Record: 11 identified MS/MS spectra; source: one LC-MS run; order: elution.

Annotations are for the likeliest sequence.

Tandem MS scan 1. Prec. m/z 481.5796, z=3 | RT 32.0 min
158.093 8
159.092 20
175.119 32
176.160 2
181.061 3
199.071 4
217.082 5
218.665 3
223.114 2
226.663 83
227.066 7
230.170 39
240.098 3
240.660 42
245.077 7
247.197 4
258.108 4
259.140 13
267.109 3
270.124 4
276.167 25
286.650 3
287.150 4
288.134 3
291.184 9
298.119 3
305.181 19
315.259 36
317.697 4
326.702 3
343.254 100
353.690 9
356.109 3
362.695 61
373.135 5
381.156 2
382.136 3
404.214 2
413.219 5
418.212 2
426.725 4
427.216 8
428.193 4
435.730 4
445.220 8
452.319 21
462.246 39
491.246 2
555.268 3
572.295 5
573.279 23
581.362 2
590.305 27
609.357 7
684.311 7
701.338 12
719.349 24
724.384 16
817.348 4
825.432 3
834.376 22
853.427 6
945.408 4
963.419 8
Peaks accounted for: [(175.119, "y1+ +R"), (276.167, "y2+ +T"), (462.246, "y3+ +W"), (590.305, "y4+ +Q"), (719.349, "y5+ +E"), (834.376, "y6+ +D"), (963.419, "y7+ +E"), (343.254, "b1+ +[TMT6plex]-L"), (240.660, "b2++ +H"), (609.357, "b3+ +E"), (305.181, "b3++"), (724.384, "b4+ +D"), (362.695, "b4++"), (853.427, "b5+ +E"), (427.216, "b5++"), (491.246, "b6++ +Q"), (158.093, "y1-NH3+"), (259.140, "y2-NH3+"), (445.220, "y3-NH3+"), (223.114, "y3-NH3++"), (572.295, "y4-H2O+"), (573.279, "y4-NH3+"), (286.650, "y4-H2O++"), (701.338, "y5-H2O+"), (817.348, "y6-NH3+"), (945.408, "y7-H2O+"), (353.690, "b4-H2O++"), (418.212, "b5-H2O++"), (315.259, "a1+"), (452.319, "a2+"), (581.362, "a3+"), (825.432, "a5+"), (217.082, "internal-ED-CO"), (227.066, "internal-ED-H2O"), (240.098, "internal-EQ-H2O"), (245.077, "internal-ED"), (258.108, "internal-EQ"), (267.109, "internal-HE"), (270.124, "internal-WT-H2O"), (288.134, "internal-WT"), (373.135, "internal-DEQ"), (382.136, "internal-HED"), (159.092, "imm. W"), (230.170, "intact tag")]
What it could be:
1) [TMT6plex]-LHEDEQWTR | confident

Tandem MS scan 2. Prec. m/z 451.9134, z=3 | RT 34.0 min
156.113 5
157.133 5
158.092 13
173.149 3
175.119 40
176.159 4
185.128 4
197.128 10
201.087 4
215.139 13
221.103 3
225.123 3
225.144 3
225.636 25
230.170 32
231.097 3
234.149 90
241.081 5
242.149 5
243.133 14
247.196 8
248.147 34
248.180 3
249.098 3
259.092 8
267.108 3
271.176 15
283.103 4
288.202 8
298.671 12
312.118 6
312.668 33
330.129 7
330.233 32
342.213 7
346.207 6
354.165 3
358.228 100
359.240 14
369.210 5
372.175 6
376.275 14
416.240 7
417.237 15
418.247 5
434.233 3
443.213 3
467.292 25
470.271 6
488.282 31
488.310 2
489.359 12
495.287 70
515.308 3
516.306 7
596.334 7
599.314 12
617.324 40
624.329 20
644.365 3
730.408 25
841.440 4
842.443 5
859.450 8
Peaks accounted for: [(175.119, "y1+ +R"), (288.202, "y2+ +L"), (359.240, "y3+ +A"), (488.282, "y4+ +E"), (617.324, "y5+ +E"), (730.408, "y6+ +L"), (859.450, "y7+ +E"), (358.228, "b1+ +[TMT6plex]-Q"), (495.287, "b2+ +H"), (248.147, "b2++"), (624.329, "b3+ +E"), (312.668, "b3++"), (369.210, "b4++ +L"), (158.092, "y1-NH3+"), (271.176, "y2-NH3+"), (342.213, "y3-NH3+"), (470.271, "y4-H2O+"), (599.314, "y5-H2O+"), (841.440, "y7-H2O+"), (330.233, "a1+"), (467.292, "a2+"), (596.334, "a3+"), (157.133, "internal-AL-CO"), (185.128, "internal-AL"), (201.087, "internal-EA"), (215.139, "internal-EL-CO"), (225.123, "internal-EL-H2O"), (231.097, "internal-EE-CO"), (241.081, "internal-EE-H2O"), (243.133, "internal-EL"), (249.098, "internal-HE-H2O"), (259.092, "internal-EE"), (267.108, "internal-HE"), (312.118, "internal-EEA-H2O"), (330.129, "internal-EEA"), (354.165, "internal-ELE-H2O"), (372.175, "internal-ELE"), (443.213, "internal-LEEA"), (230.170, "intact tag")]
What it could be:
1) [TMT6plex]-QHELEEALR | confident

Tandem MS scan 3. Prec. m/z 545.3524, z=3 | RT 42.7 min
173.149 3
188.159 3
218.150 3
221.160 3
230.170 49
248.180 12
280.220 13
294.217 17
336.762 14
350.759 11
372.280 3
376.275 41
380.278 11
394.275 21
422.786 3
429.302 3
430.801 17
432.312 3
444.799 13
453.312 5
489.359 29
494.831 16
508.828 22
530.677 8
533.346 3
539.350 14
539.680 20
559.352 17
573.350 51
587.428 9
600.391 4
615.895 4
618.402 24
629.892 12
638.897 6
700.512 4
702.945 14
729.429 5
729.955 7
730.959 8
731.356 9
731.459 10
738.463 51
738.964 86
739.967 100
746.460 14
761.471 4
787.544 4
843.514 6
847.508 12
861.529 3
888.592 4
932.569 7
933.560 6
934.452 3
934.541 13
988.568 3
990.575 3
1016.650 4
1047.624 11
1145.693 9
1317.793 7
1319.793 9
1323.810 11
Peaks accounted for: [(376.275, "y1+ +K[TMT6plex]"), (489.359, "y2+ +I"), (618.402, "y3+ +E"), (746.460, "y4+ +Q"), (847.508, "y5+ +T"), (934.541, "y6+ +S"), (1047.624, "y7+ +L"), (587.428, "b1+ +[TMT6plex]-K[TMT6plex]"), (294.217, "b1++"), (700.512, "b2+ +L"), (350.759, "b2++"), (787.544, "b3+ +S"), (394.275, "b3++"), (888.592, "b4+ +T"), (444.799, "b4++"), (1016.650, "b5+ +Q"), (508.828, "b5++"), (1145.693, "b6+ +E"), (573.350, "b6++"), (629.892, "b7++ +I"), (600.391, "y3-H2O+"), (729.429, "y4-NH3+"), (539.350, "p-H2O+++"), (539.680, "p-NH3+++"), (230.170, "intact tag")]
What it could be:
1) [TMT6plex]-K[TMT6plex]LSTQEIK[TMT6plex] | confident

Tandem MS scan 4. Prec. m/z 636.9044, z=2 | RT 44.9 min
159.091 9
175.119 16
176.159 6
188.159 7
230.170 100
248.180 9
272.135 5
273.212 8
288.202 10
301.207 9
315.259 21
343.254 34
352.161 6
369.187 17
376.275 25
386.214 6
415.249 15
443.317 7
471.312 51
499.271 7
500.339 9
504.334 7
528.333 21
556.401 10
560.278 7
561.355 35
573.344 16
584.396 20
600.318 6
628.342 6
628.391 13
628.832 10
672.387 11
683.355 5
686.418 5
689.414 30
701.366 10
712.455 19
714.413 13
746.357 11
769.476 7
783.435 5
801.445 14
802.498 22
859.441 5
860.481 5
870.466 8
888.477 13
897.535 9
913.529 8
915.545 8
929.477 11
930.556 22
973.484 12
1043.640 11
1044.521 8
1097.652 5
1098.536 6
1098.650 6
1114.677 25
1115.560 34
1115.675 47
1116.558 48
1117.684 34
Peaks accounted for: [(376.275, "y1+ +K[TMT6plex]"), (504.334, "y2+ +Q"), (561.355, "y3+ +G"), (689.414, "y4+ +Q"), (802.498, "y5+ +I"), (930.556, "y6+ +Q"), (343.254, "b1+ +[TMT6plex]-L"), (471.312, "b2+ +Q"), (584.396, "b3+ +I"), (712.455, "b4+ +Q"), (769.476, "b5+ +G"), (897.535, "b6+ +Q"), (672.387, "y4-NH3+"), (913.529, "y6-NH3+"), (315.259, "a1+"), (443.317, "a2+"), (556.401, "a3+"), (628.391, "p-NH3++"), (230.170, "intact tag")]
What it could be:
1) [TMT6plex]-LQIQGQK[TMT6plex] | probable

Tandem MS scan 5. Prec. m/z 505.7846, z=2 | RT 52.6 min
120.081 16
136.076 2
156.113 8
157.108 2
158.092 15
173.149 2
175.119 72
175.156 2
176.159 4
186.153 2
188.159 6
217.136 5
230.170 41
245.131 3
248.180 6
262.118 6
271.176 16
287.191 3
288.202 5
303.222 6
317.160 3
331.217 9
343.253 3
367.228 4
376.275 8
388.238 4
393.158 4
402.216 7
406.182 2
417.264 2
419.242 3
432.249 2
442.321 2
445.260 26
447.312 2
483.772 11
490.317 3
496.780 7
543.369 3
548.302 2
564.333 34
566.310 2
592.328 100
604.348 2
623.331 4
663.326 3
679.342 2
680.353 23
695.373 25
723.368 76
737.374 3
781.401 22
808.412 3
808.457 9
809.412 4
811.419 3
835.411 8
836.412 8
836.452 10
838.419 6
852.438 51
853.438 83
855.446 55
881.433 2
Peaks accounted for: [(175.119, "y1+ +R"), (288.202, "y2+ +L"), (419.242, "y3+ +M"), (566.310, "y4+ +F"), (623.331, "y5+ +G"), (680.353, "y6+ +G"), (331.217, "b1+ +[TMT6plex]-T"), (388.238, "b2+ +G"), (445.260, "b3+ +G"), (592.328, "b4+ +F"), (723.368, "b5+ +M"), (836.452, "b6+ +L"), (157.108, "y1-H2O+"), (158.092, "y1-NH3+"), (271.176, "y2-NH3+"), (402.216, "y3-NH3+"), (548.302, "y4-H2O+"), (663.326, "y6-NH3+"), (303.222, "a1+"), (417.264, "a3+"), (564.333, "a4+"), (695.373, "a5+"), (808.457, "a6+"), (496.780, "p-H2O++"), (217.136, "internal-ML-CO"), (245.131, "internal-ML"), (262.118, "internal-GGF"), (393.158, "internal-GGFM"), (120.081, "imm. F"), (230.170, "intact tag")]
What it could be:
1) [TMT6plex]-TGGFMLR | probable

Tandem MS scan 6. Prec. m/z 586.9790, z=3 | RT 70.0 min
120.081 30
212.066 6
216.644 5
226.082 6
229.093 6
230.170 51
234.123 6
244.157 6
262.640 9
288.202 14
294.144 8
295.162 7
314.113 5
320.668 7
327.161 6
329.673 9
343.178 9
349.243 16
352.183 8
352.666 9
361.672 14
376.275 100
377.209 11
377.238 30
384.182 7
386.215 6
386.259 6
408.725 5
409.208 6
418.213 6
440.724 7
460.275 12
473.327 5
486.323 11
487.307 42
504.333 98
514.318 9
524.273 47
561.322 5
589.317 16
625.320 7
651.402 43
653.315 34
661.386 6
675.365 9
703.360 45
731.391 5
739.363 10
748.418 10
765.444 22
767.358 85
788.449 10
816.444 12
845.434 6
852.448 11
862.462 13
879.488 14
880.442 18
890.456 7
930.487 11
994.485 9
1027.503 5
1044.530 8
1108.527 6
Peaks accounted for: [(376.275, "y1+ +K[TMT6plex]"), (504.333, "y2+ +Q"), (651.402, "y3+ +F"), (765.444, "y4+ +N"), (879.488, "y5+ +N"), (377.238, "b1+ +[TMT6plex]-F"), (524.273, "b2+ +M[Oxidation]"), (653.315, "b3+ +E"), (767.358, "b4+ +N"), (880.442, "b5+ +I"), (994.485, "b6+ +N"), (1108.527, "b7+ +N"), (486.323, "y2-H2O+"), (487.307, "y2-NH3+"), (244.157, "y2-NH3++"), (748.418, "y4-NH3+"), (862.462, "y5-NH3+"), (460.275, "b2-CH4SO+"), (589.317, "b3-CH4SO+"), (703.360, "b4-CH4SO+"), (816.444, "b5-CH4SO+"), (930.487, "b6-CH4SO+"), (1044.530, "b7-CH4SO+"), (349.243, "a1+"), (625.320, "a3+"), (739.363, "a4+"), (852.448, "a5+"), (229.093, "internal-NN"), (120.081, "imm. F"), (230.170, "intact tag")]
What it could be:
1) [TMT6plex]-FM[Oxidation]ENINNFQK[TMT6plex] | confident

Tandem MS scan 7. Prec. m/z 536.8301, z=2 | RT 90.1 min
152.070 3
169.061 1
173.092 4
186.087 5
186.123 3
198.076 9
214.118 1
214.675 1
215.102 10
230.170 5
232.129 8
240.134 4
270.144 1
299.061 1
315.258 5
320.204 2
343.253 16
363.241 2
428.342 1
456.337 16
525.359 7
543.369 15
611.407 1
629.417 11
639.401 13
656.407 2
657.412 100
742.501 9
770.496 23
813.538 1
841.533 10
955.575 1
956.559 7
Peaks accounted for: [(232.129, "y2+ +NV"), (343.253, "b1+ +[TMT6plex]-I"), (456.337, "b2+ +I"), (543.369, "b3+ +S"), (657.412, "b4+ +N"), (770.496, "b5+ +I"), (841.533, "b6+ +A"), (955.575, "b7+ +N"), (214.118, "y2-H2O+"), (215.102, "y2-NH3+"), (525.359, "b3-H2O+"), (639.401, "b4-H2O+"), (315.258, "a1+"), (428.342, "a2+"), (629.417, "a4+"), (742.501, "a5+"), (813.538, "a6+"), (186.087, "internal-AN"), (230.170, "intact tag")]
What it could be:
1) [TMT6plex]-IISNIANV | probable

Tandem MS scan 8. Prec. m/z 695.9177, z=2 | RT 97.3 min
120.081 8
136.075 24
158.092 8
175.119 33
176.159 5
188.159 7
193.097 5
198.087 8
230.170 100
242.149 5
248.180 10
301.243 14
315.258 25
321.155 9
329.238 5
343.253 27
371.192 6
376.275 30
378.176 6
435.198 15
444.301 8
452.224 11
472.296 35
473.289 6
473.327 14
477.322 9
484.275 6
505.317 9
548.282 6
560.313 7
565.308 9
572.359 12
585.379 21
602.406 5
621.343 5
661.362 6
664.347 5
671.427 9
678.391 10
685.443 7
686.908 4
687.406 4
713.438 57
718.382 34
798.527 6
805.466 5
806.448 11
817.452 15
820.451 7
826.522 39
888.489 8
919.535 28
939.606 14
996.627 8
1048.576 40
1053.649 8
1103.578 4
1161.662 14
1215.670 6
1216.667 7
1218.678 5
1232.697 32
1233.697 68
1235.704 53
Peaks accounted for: [(175.119, "y1+ +R"), (452.224, "y4+ +GGY"), (565.308, "y5+ +I"), (678.391, "y6+ +L"), (806.448, "y7+ +Q"), (919.535, "y8+ +L"), (1048.576, "y9+ +E"), (343.253, "b1+ +[TMT6plex]-I"), (472.296, "b2+ +E"), (585.379, "b3+ +L"), (713.438, "b4+ +Q"), (826.522, "b5+ +L"), (939.606, "b6+ +I"), (996.627, "b7+ +G"), (1053.649, "b8+ +G"), (158.092, "y1-NH3+"), (321.155, "y2-NH3+"), (378.176, "y3-NH3+"), (435.198, "y4-NH3+"), (548.282, "y5-NH3+"), (661.362, "y6-NH3+"), (315.258, "a1+"), (444.301, "a2+"), (685.443, "a4+"), (798.527, "a5+"), (686.908, "p-H2O++"), (687.406, "p-NH3++"), (242.149, "internal-LQ"), (371.192, "internal-ELQ"), (484.275, "internal-ELQL"), (136.075, "imm. Y"), (230.170, "intact tag")]
What it could be:
1) [TMT6plex]-IELQLIGGYR | confident

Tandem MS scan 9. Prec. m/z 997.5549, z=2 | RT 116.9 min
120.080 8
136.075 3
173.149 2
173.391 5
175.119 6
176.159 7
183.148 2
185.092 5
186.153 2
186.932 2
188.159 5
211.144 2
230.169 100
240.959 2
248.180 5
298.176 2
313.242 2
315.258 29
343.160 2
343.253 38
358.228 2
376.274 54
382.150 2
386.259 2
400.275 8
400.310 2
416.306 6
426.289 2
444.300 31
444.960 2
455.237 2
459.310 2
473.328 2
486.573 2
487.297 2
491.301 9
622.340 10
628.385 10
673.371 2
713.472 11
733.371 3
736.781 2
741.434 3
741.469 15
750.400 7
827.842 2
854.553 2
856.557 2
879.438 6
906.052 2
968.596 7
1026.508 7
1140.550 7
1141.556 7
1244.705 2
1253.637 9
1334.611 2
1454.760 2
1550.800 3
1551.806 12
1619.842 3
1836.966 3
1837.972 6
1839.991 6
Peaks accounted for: [(376.274, "y1+ +K[TMT6plex]"), (491.301, "y2+ +D"), (622.340, "y3+ +M"), (750.400, "y4+ +Q"), (879.438, "y5+ +E"), (1026.508, "y6+ +F"), (1140.550, "y7+ +N"), (1253.637, "y8+ +L"), (1550.800, "y11+ +PSI"), (343.253, "b1+ +[TMT6plex]-I"), (444.300, "b2+ +T"), (628.385, "b4+ +PS"), (741.469, "b5+ +I"), (854.553, "b6+ +L"), (968.596, "b7+ +N"), (1244.705, "b9+ +FE"), (733.371, "y4-NH3+"), (426.289, "b2-H2O+"), (315.258, "a1+"), (416.306, "a2+"), (713.472, "a5+"), (185.092, "internal-PS"), (298.176, "internal-PSI"), (120.080, "imm. F"), (230.169, "intact tag"), (1141.556, "y7+ isotope")]
What it could be:
1) [TMT6plex]-ITPSILNFEQMDK[TMT6plex] | confident

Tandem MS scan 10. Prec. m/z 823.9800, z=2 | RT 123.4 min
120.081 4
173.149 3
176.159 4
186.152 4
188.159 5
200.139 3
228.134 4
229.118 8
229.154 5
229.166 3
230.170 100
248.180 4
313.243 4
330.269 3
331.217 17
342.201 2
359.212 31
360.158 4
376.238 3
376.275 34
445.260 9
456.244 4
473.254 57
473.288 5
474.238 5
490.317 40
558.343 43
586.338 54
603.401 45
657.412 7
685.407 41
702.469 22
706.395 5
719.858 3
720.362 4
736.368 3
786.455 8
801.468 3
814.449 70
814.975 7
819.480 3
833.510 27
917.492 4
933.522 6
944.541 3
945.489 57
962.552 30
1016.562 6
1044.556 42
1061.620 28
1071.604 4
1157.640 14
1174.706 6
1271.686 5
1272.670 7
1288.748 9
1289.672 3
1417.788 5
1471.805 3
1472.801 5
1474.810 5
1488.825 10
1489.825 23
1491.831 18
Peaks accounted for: [(376.275, "y1+ +K[TMT6plex]"), (490.317, "y2+ +N"), (603.401, "y3+ +L"), (702.469, "y4+ +V"), (833.510, "y5+ +M"), (962.552, "y6+ +E"), (1061.620, "y7+ +V"), (1174.706, "y8+ +I"), (1288.748, "y9+ +N"), (359.212, "b1+ +[TMT6plex]-E"), (473.254, "b2+ +N"), (586.338, "b3+ +I"), (685.407, "b4+ +V"), (814.449, "b5+ +E"), (945.489, "b6+ +M"), (1044.556, "b7+ +V"), (1157.640, "b8+ +L"), (1271.686, "b9+ +N"), (473.288, "y2-NH3+"), (944.541, "y6-H2O+"), (331.217, "a1+"), (445.260, "a2+"), (558.343, "a3+"), (657.412, "a4+"), (786.455, "a5+"), (917.492, "a6+"), (1016.562, "a7+"), (814.975, "p-H2O++"), (200.139, "internal-NI-CO"), (228.134, "internal-NI"), (229.118, "internal-VE"), (342.201, "internal-IVE"), (360.158, "internal-VEM"), (456.244, "internal-NIVE"), (230.170, "intact tag")]
What it could be:
1) [TMT6plex]-ENIVEMVLNK[TMT6plex] | confident

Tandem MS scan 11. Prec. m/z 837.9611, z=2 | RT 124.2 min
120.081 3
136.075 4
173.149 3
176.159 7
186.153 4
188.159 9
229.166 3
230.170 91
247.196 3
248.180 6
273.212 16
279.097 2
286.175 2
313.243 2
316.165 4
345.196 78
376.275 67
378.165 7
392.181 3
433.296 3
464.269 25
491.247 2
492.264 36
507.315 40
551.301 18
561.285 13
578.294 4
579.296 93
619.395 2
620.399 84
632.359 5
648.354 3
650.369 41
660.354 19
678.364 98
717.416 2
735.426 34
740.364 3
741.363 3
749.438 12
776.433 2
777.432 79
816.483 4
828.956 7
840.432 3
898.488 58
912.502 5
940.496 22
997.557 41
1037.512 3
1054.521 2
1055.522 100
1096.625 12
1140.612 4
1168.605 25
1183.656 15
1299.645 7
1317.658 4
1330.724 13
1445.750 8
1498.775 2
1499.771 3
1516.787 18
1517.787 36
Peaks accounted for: [(376.275, "y1+ +K[TMT6plex]"), (507.315, "y2+ +M"), (620.399, "y3+ +L"), (735.426, "y4+ +D"), (898.488, "y5+ +Y"), (997.557, "y6+ +V"), (1096.625, "y7+ +V"), (1183.656, "y8+ +S"), (1330.724, "y9+ +F"), (345.196, "b1+ +[TMT6plex]-D"), (492.264, "b2+ +F"), (579.296, "b3+ +S"), (678.364, "b4+ +V"), (777.432, "b5+ +V"), (940.496, "b6+ +Y"), (1055.522, "b7+ +D"), (1168.605, "b8+ +L"), (1299.645, "b9+ +M"), (717.416, "y4-H2O+"), (561.285, "b3-H2O+"), (660.354, "b4-H2O+"), (1037.512, "b7-H2O+"), (464.269, "a2+"), (551.301, "a3+"), (650.369, "a4+"), (749.438, "a5+"), (912.502, "a6+"), (1140.612, "a8+"), (828.956, "p-H2O++"), (279.097, "internal-YD"), (286.175, "internal-SVV"), (378.165, "internal-VYD"), (392.181, "internal-YDL"), (491.247, "internal-VYDL"), (120.081, "imm. F"), (136.075, "imm. Y"), (230.170, "intact tag")]
What it could be:
1) [TMT6plex]-DFSVVYDLMK[TMT6plex] | confident

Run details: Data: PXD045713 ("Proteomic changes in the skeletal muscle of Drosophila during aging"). The sample comes from Drosophila melanogaster. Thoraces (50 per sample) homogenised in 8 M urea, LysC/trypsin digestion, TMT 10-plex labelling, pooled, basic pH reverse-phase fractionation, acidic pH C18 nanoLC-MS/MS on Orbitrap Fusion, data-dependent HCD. Protein digestion was performed with trypsin. Peptides were fragmented with HCD and the spectra were recorded on Orbitrap Fusion.